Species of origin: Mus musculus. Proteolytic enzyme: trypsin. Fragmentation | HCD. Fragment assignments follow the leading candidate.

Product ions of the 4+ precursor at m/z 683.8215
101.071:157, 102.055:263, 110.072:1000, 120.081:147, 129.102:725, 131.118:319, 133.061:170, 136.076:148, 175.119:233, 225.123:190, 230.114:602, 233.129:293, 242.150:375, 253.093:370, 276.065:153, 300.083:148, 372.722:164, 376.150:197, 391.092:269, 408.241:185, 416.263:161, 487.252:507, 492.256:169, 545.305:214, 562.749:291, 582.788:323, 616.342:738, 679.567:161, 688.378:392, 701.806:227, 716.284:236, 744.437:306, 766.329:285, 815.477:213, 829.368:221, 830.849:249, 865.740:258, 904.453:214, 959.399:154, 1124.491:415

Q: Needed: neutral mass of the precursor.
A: 2731.257 Da = 4 × (m/z − 1.00728).

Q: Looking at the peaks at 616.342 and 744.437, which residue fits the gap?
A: Measured gap 128.095 versus residue mass 128.095: a match to lysine (K).

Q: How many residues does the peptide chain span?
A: Length: 22 residues.

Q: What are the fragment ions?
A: 101.07 = imm. Q | 102.06 = imm. E | 110.07 = imm. H | 136.08 = imm. Y | 175.12 = y1 | 242.15 = internal LQ | 253.09 = b2 | 372.72 = y6²⁺ | 408.24 = y7²⁺ | 416.26 = y3 | 545.31 = y4 | 616.34 = y5 | 679.57 = p-NH3⁴⁺ | 701.81 = b11²⁺ | 744.44 = y6 | 766.33 = b12²⁺ | 815.48 = y7 | 830.85 = b13²⁺ | 865.74 = y21³⁺ | 959.40 = b15²⁺

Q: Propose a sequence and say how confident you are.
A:
#1 HDCDLLREQYEEEQEAKAELQR, 99%

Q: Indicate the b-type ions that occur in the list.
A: b2, b11, b12, b13 and b15.

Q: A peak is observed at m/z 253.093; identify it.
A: m/z: 253.093 | Ion: b2 | Description: the first 2 residues (HD), charge 1+

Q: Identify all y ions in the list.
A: y1, y3, y4, y5, y6, y7 and y21.

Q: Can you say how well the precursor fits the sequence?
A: Calculated m/z 683.8200 implies an error of +2.2 ppm.